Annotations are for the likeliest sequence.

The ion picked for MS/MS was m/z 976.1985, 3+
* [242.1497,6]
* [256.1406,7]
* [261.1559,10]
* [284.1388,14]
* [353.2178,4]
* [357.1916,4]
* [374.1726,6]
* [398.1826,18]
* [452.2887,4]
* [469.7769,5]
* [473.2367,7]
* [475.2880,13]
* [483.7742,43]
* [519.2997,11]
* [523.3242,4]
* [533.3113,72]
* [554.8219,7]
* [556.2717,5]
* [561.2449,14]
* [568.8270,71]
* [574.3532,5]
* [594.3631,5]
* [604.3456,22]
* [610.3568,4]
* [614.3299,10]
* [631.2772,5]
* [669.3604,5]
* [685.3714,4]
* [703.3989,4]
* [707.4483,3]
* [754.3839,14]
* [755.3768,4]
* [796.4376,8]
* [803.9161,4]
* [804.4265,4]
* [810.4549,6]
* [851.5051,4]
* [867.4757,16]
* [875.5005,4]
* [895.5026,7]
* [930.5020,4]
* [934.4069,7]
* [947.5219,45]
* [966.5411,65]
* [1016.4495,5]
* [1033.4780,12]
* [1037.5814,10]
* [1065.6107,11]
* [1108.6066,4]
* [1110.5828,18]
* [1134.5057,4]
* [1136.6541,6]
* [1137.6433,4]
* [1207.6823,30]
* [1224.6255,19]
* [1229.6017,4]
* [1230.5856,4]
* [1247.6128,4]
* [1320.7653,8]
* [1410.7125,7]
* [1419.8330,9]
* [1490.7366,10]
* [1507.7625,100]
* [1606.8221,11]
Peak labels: 242.1497 [internal-VAA]; 261.1559 [y2]; 284.1388 [internal-PW]; 353.2178 [internal-PVGV]; 357.1916 [b3]; 374.1726 [internal-PFE]; 398.1826 [internal-PWN]; 452.2887 [internal-PVGVV]; 473.2367 [internal-PFEV]; 475.2880 [y4]; 483.7742 [b9(2+)]; 523.3242 [internal-PVGVVA]; 533.3113 [b10(2+)]; 561.2449 [internal-PWNY]; 568.8270 [b11(2+)]; 574.3532 [y5]; 604.3456 [b12(2+)]; 614.3299 [b5]; 703.3989 [y6]; 754.3839 [y12(2+)]; 803.9161 [y13(2+)]; 810.4549 [b7]; 867.4757 [b8]; 930.5020 [y8-17]; 947.5219 [y8]; 966.5411 [b9]; 1065.6107 [b10]; 1108.6066 [y20(2+)]; 1110.5828 [y9]; 1136.6541 [b11]; 1207.6823 [b12]; 1224.6255 [y10]; 1320.7653 [b13]; 1410.7125 [y11]; 1419.8330 [b14]; 1490.7366 [y12-17]; 1507.7625 [y12]; 1606.8221 [y13]
Call: AVWKEPVGVVAAIVPWNYPFEVTINK
P(correct): 99%
Other possibilities: none in contention
Modified residues: none
Elemental formula: C142H212N32O35
Calculated monoisotopic mass: 2925.5793 Da
Precursor error: -1.9 ppm
Share of listed intensity explained: 83%
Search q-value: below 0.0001
Source protein: Aldehyde dehydrogenase (FRAAL0315, Q0RTV7)
Precursor neutral mass: 2925.574 Da

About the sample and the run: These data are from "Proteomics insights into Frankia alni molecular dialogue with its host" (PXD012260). Derived from Frankia alni ACN14a. Conditions of this sample: strain: ACN14a. The protease used was trypsin. The data come from Q Exactive.